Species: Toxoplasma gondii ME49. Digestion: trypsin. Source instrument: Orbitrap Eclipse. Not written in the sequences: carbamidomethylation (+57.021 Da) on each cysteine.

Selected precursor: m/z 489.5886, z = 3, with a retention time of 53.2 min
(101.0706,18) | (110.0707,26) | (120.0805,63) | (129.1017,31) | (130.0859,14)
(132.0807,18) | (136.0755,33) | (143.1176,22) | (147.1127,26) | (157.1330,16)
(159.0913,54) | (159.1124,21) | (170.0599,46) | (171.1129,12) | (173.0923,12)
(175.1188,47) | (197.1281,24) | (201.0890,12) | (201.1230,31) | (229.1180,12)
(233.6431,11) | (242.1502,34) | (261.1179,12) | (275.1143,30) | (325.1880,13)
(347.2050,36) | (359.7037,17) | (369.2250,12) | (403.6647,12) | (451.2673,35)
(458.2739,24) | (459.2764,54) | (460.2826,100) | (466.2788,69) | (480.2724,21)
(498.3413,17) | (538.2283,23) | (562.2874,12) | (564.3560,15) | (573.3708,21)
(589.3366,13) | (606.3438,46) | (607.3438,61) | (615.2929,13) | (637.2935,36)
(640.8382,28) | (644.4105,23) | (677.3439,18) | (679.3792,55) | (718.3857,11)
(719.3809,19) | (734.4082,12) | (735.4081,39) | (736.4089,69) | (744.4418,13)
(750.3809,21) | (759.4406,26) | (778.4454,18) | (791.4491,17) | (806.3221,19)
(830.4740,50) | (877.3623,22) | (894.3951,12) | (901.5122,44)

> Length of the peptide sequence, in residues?
Number of residues: 14.

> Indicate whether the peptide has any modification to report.
No.

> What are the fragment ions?
m/z 110.07: imm H
m/z 159.09: imm W
m/z 175.12: y1
m/z 275.11: b5-17^2
m/z 347.21: y3
m/z 403.66: b8-17^2
m/z 451.27: y9^2
m/z 460.28: y4
m/z 573.37: y5
m/z 637.29: b6
m/z 640.84: y13^2
m/z 644.41: y6
m/z 759.44: y7
m/z 806.32: b8-17
m/z 830.47: y8
m/z 877.36: b9-17
m/z 894.40: b9
m/z 901.51: y9

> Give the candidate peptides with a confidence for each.
1. WGANHAADALLTAR (confidence 99%)

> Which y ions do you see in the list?
y1, y3, y4, y5, y6, y7, y8, y9 and y13.